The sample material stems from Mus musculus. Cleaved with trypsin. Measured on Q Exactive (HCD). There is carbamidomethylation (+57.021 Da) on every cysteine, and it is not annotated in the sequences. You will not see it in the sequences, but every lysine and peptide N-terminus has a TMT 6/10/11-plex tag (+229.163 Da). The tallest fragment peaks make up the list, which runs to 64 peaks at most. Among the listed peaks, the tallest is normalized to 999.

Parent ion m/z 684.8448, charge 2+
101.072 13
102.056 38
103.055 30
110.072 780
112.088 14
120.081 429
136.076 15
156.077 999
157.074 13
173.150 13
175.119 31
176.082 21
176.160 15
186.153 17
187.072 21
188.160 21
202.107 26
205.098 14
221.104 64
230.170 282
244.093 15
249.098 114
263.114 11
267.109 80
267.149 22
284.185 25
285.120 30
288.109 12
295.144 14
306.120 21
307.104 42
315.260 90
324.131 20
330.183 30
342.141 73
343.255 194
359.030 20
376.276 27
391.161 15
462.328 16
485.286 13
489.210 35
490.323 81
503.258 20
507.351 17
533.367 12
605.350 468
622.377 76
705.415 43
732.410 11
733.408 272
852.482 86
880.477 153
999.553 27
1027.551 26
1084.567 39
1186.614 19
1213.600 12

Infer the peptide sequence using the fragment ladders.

Converting the precursor at m/z 684.8448 (2+) to neutral mass gives 1367.675 Da.

Reading the y ions from the C-terminus, with water plus a proton (19.018) as the start:
y1 156.077: +137.059 = H
y2 285.120: +129.043 = E
y3 342.141: +57.021 = G
y4 489.210: +147.069 = F
The gap from the last y ion to the whole peptide (MH+) is 879.47, which corresponds to a gap, left open

b series (read from the N-terminus; start 1.007, a proton):
b1 343.255: +342.248 = L/I with the terminal +229.16
b2 490.323: +147.068 = F
b3 605.350: +115.027 = D
b4 733.408: +128.058 = Q
b5 880.477: +147.069 = F
b6 1027.551: +147.074 = F
b7 1084.567: +57.016 = G
b8 1213.600: +129.033 = E
The last b ion falls 137.07 short of MH+ minus water, which corresponds to H

The sequence assigned to this spectrum is LFDQFFGEH, and its computed mass is 1367.671 Da. The steps do not tell L from I, so the letters chosen there are not shown by the ladders.

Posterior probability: 99%
Explained peaks:
y1: 156.077
y2: 285.120
y3: 342.141
y4: 489.210
b1: 343.255
b2: 490.323
b3: 605.350
b4: 733.408
b5: 880.477
b6: 1027.551
b7: 1084.567
b8: 1213.600
y2-H2O: 267.109
y3-H2O: 324.131
a1: 315.260
a2: 462.328
a4: 705.415
a5: 852.482
a6: 999.553
internal GE: 187.072
internal FG: 205.098
internal DQ: 244.093
internal FF-CO: 267.149
internal FF: 295.144
internal FDQ: 391.161
imm Q: 101.072
imm E: 102.056
imm H: 110.072
imm F: 120.081
tag ion: 230.170